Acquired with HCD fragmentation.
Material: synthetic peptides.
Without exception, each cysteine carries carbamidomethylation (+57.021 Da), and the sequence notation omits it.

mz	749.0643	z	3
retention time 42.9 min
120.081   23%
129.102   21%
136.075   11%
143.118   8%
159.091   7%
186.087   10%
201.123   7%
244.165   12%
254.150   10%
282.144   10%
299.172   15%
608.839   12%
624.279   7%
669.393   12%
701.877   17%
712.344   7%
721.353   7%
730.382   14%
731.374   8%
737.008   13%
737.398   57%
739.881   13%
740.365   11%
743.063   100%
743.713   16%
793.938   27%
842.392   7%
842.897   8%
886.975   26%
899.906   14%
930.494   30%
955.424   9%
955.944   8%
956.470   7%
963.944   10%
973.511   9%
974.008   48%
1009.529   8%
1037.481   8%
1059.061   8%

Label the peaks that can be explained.
m/z 244.165: y2
m/z 669.393: y6
m/z 608.839: y10^2+
m/z 701.877: y11^2+
m/z 737.398: y12^2+
m/z 793.938: y13^2+
m/z 886.975: y14^2+
m/z 930.494: y15^2+
m/z 974.008: y16^2+
m/z 1059.061: y18^2+
m/z 186.087: b2
m/z 299.172: b3
m/z 129.102: y1-18
m/z 282.144: b3-17
m/z 743.063: prec-18^3+
m/z 201.123: int IS
m/z 136.075: Imm-Y
m/z 159.091: Imm-W

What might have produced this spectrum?
QGISSWLAWYQQKPEKAPK
P(correct): 0.99
Close rivals: n/a

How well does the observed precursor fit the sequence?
+0.9 ppm, based on a calculated m/z of 749.0637.

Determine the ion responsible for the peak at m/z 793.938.
m/z 793.938 represents y13^2+, namely the last 13 residues (LAWYQQKPEKAPK), charge 2+.